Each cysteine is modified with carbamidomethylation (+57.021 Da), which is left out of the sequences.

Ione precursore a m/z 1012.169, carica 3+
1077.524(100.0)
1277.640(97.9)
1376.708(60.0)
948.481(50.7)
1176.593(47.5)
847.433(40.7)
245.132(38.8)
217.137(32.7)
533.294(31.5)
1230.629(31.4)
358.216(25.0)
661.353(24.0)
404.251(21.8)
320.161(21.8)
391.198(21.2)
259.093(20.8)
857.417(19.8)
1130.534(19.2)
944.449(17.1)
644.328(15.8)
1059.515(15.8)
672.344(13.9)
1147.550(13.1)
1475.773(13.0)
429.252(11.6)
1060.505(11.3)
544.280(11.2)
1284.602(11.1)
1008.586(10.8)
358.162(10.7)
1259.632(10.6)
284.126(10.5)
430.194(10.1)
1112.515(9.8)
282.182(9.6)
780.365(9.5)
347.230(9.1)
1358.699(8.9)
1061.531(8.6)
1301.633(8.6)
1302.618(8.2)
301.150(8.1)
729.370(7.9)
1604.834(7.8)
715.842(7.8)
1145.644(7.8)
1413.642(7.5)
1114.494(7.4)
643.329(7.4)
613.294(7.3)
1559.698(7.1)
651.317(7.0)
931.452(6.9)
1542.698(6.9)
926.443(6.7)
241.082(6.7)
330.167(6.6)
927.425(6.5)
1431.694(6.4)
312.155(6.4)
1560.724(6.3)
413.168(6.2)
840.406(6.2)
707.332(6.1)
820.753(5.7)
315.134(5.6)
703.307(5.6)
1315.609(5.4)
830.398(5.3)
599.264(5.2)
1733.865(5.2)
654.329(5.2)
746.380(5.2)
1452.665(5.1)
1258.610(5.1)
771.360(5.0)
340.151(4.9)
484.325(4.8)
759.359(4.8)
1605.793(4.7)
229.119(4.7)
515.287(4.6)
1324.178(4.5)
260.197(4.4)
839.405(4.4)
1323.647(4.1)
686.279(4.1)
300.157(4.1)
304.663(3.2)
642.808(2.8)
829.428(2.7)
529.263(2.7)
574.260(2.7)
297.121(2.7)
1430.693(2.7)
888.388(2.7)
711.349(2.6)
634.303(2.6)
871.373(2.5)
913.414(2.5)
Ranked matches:
- MLLADQGQSWK(carb)EEVVTVETWQEGSLK | strong
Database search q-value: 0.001; Protein match: Glutathione S-transferase P (GSTP1, P09211); Protein positions: 20-45
Annotated peaks: y(2)+ 260.20; y(3)+ 347.23; y(4)+ 404.25; y(5)+ 533.29; y(6)+ 661.35; y(7)+ 847.43; y(8)+ 948.48; y(9)+ 1077.52; y(10)+ 1176.59; y(11)+ 1277.64; y(12)+ 1376.71; y(13)+ 1475.77; y(14)+ 1604.83; y(15)+ 1733.87; b(2)+ 245.13; b(3)+ 358.22; b(4)+ 429.25; b(5)+ 544.28; b(6)+ 672.34; b(7)+ 729.37; b(8)+ 857.42; b(9)+ 944.45; b(10)+ 1130.53; b(11)+ 1301.63; b(11)++ 651.32; b(12)++ 715.84; b(13)++ 780.37; y(5)-H2O+ 515.29; y(6)-NH3+ 644.33; y(7)-H2O+ 829.43; y(7)-NH3+ 830.40; y(8)-NH3+ 931.45; y(9)-H2O+ 1059.52; y(9)-NH3+ 1060.51; y(11)-H2O+ 1259.63; y(12)-H2O+ 1358.70; b(6)-H2O+ 654.33; b(7)-H2O+ 711.35; b(8)-H2O+ 839.41; b(9)-H2O+ 926.44; b(9)-NH3+ 927.43; b(10)-H2O+ 1112.52; b(11)-NH3+ 1284.60; b(11)-NH3++ 642.81; b(12)-NH3+ 1413.64; b(12)-NH3++ 707.33; b(13)-NH3+ 1542.70; b(13)-H2O++ 771.36; a(2)+ 217.14; internal EV 229.12; internal EE-H2O 241.08; internal EE 259.09; internal LAD 300.16; internal K(carb)E 301.15; internal TVE-H2O 312.16; internal TVE 330.17; internal EEV-H2O 340.15; internal EEV 358.16; internal K(carb)EE 430.19; internal K(carb)EEV 529.26; internal SWK(carb)E 574.26

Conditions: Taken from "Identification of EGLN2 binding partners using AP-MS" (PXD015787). Sample organism: Homo sapiens. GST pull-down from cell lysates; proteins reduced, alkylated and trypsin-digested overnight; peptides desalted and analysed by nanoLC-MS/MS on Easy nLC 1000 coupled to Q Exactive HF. Conditions of this sample: material: cell lysate GST pull-down; extract: GST affinity purification, tryptic peptides. For digestion, trypsin was used. The fragmentation method was HCD.